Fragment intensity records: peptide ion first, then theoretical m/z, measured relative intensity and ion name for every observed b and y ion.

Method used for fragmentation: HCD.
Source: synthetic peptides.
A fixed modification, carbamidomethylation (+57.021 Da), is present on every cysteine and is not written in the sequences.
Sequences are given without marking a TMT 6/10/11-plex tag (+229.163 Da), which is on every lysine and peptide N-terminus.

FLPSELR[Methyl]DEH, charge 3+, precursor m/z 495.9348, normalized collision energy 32
156.077 100 y1
285.119 28 y2
342.177 36 y5(2+)
377.239 39 b1
400.146 6 y3
406.698 2 y6(2+)
490.323 64 b2
498.741 11 y8(2+)
543.829 2 b7(2+)
570.263 6 y4
601.343 32 b8(2+)
665.864 16 b9(2+)
674.407 9 b4
683.347 8 y5
803.450 17 b5
812.390 4 y6
899.422 6 y7
996.474 5 y8

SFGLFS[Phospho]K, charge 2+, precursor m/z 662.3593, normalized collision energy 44
317.202 95 b1
376.276 100 y1
464.271 41 b2
521.292 87 b3
634.376 58 b4
781.445 19 b5

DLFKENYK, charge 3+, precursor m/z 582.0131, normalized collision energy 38
345.197 100 b1
376.276 67 y1
458.281 33 b2
481.807 25 b4(2+)
539.339 33 y2
546.329 25 b5(2+)
570.345 25 y5(2+)
603.350 33 b6(2+)
605.350 25 b3
643.879 25 y6(2+)
653.382 33 y3
684.882 8 b7(2+)
700.421 50 y7(2+)
782.425 25 y4

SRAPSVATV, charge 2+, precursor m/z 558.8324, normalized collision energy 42
118.086 28 y1
219.134 100 y2
290.171 3 y3
317.202 6 b1
321.200 8 b4(2+)
364.716 99 b5(2+)
414.250 78 b6(2+)
449.769 87 b7(2+)
473.303 24 b2
500.293 31 b8(2+)
544.340 9 b3
573.324 6 y6
641.393 3 b4
728.425 23 b5
827.494 25 b6
898.531 19 b7
999.578 2 b8

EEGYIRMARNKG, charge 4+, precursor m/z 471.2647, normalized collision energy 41
352.224 3 y4(2+)
359.213 40 b1
387.743 10 y5(2+)
392.240 16 y8(3+)
433.297 25 y2
445.906 13 b9(3+)
453.263 36 y6(2+)
465.601 32 y10(3+)
483.921 3 b10(3+)
488.255 47 b2
489.266 31 b6(2+)
508.615 18 y11(3+)
531.314 7 y7(2+)
545.277 100 b3
547.340 20 y3
554.787 7 b7(2+)
587.856 20 y8(2+)
590.305 12 b8(2+)
669.387 5 y9(2+)
697.898 4 y10(2+)
725.377 7 b10(2+)
762.419 4 y11(2+)
821.424 5 b5

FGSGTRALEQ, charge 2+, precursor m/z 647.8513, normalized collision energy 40
147.076 43 y1
276.119 8 y2
377.239 77 b1
389.203 4 y3
418.235 100 b6(2+)
434.260 38 b2
453.753 23 b7(2+)
460.240 4 y4
510.295 23 b8(2+)
521.292 49 b3
574.817 74 b9(2+)
578.314 62 b4
616.341 18 y5
679.361 46 b5
717.389 4 y6
774.410 26 y7
835.462 5 b6
918.464 81 y9

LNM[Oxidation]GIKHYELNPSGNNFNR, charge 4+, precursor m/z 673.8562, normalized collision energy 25
423.590 6 b7(3+)
453.215 48 y8(2+)
477.944 10 b8(3+)
510.236 6 y9(2+)
520.958 29 b9(3+)
558.653 29 b10(3+)
566.352 3 b6(2+)
596.667 100 b11(3+)
629.018 6 b12(3+)
634.881 6 b7(2+)
664.316 6 y5
721.338 16 y6
780.934 6 b9(2+)
808.370 10 y7
837.476 10 b10(2+)
894.498 39 b11(2+)
905.422 55 y8
1019.465 13 y9
1132.549 6 y10

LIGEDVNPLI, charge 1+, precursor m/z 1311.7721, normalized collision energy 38
245.186 1 y2
342.239 3 y3
343.254 52 b1
456.338 23 b2
513.360 12 b3
642.402 16 b4
757.429 100 b5
856.498 15 b6
970.541 25 b7
1067.593 2 b8

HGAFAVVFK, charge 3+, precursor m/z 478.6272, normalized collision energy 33
212.629 2 b2(2+)
248.147 9 b3(2+)
262.176 4 y2(2+)
311.710 2 y3(2+)
321.682 54 b4(2+)
357.200 55 b5(2+)
367.229 4 b1
376.276 44 y1
406.734 6 b6(2+)
424.251 4 b2
495.288 27 b3
523.344 100 y2
622.413 46 y3
642.356 23 b4
713.393 51 b5
721.481 8 y4
792.518 2 y5
812.462 17 b6
911.530 2 b7

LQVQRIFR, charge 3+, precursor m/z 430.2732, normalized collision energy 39
175.119 76 y1
218.139 1 y3(2+)
296.190 5 y4(2+)
322.187 37 y2
343.254 73 b1
360.219 4 y5(2+)
409.753 6 y6(2+)
427.774 46 b5(2+)
435.271 42 y3
471.313 100 b2
473.783 21 y7(2+)
484.316 7 b6(2+)
557.850 11 b7(2+)
570.381 22 b3
698.440 6 b4
719.431 2 y5
818.500 1 y6

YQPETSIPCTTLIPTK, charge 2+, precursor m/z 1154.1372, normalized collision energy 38
376.276 22 y1
393.234 29 b1
477.323 5 y2
521.292 49 b2
574.376 100 y3
618.345 1 b3
687.460 11 y4
747.387 10 b4
800.544 3 y5
848.435 10 b5
901.592 2 y6
935.467 31 b6
1048.551 29 b7
1145.604 1 b8
1259.723 7 y9

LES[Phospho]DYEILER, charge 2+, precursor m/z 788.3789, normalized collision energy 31
175.119 100 y1
304.162 15 y2
343.254 72 b1
417.246 15 y3
472.297 46 b2
530.330 49 y4
659.372 12 y5
754.322 19 b4
822.436 80 y6
937.463 20 y7
1046.428 12 b6
1159.512 12 b7

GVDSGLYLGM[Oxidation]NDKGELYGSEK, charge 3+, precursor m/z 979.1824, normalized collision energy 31
287.192 10 b1
376.276 38 y1
386.260 15 b2
501.287 100 b3
505.318 9 y2
588.319 9 b4
592.350 6 y3
645.341 9 b5
649.372 33 y4
734.924 88 y9(2+)
758.425 25 b6
792.438 6 y10(2+)
812.435 25 y5
849.459 8 y11(2+)
912.982 4 b13(2+)
921.488 25 b7
925.519 23 y6
941.493 3 b14(2+)
951.488 10 y13(2+)
1006.014 5 b15(2+)
1008.030 6 y14(2+)
1034.572 19 b8
1054.562 6 y7
1062.556 4 b16(2+)
1089.561 3 y15(2+)
1091.593 7 b9
1111.583 17 y8
1172.598 2 b18(2+)
1280.636 4 b20(2+)
1352.672 2 b11
1467.699 11 b12